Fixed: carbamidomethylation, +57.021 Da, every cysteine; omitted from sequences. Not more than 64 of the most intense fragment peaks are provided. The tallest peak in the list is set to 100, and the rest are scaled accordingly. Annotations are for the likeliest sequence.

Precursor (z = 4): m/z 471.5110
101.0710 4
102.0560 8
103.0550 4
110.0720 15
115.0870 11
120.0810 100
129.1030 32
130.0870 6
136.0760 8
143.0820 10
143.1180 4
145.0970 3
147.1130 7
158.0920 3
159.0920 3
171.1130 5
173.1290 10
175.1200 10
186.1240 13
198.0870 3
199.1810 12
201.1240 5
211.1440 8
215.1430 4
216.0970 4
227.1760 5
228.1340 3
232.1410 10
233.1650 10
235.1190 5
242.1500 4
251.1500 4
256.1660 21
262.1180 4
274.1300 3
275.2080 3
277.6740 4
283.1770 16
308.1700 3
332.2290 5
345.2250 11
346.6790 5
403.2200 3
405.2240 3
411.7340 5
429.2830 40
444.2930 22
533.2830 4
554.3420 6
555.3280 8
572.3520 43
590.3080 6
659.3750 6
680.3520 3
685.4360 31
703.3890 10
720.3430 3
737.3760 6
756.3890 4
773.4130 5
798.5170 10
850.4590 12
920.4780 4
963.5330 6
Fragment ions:
147.1130: y1 +K
275.2080: y2 +K
332.2290: y3 +G
429.2830: y4 +P
215.1430: y4^2
659.3750: y6 +TE
773.4130: y7 +N
920.4780: y8 +F
171.1130: b2 +LG
405.2240: b4 +PH
703.3890: b7 +LNA
850.4590: b8 +F
963.5330: b9 +L
129.1030: y1-H2O
130.0870: y1-NH3
756.3890: y7-NH3
308.1700: b6-NH3^2
143.1180: a2
283.1770: internal PGK
533.2830: internal PHLNA
680.3520: internal PHLNAF
102.0560: E immonium
110.0720: H immonium
120.0810: F immonium
First choice: LGPHLNAFLFNTEPGKK
Estimated probability: 0.99
Calculated mass: 1882.0101 Da
Backbone bonds with an ion: 11 of 16
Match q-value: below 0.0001
Source protein: FAS1 domain-containing protein (NCU00695, Q7SHV9)
Neutral mass: 1882.015 Da
Order not fixed by the main ion series: L1-G2, P3-H4, L5-A7, T12-E13

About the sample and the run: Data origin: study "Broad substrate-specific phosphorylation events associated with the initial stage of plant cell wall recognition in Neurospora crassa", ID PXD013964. Sample species: Neurospora crassa. The sample: strain: FGSC 2489; genotype: wild type; medium: Vogel's salts, pre-grown on 2% sucrose; treatment: D-galacturonic acid + L-rhamnose; dose: 1 mM each; time: 2 minute. Protease for the digest: trypsin. Instrument of acquisition: Q Exactive.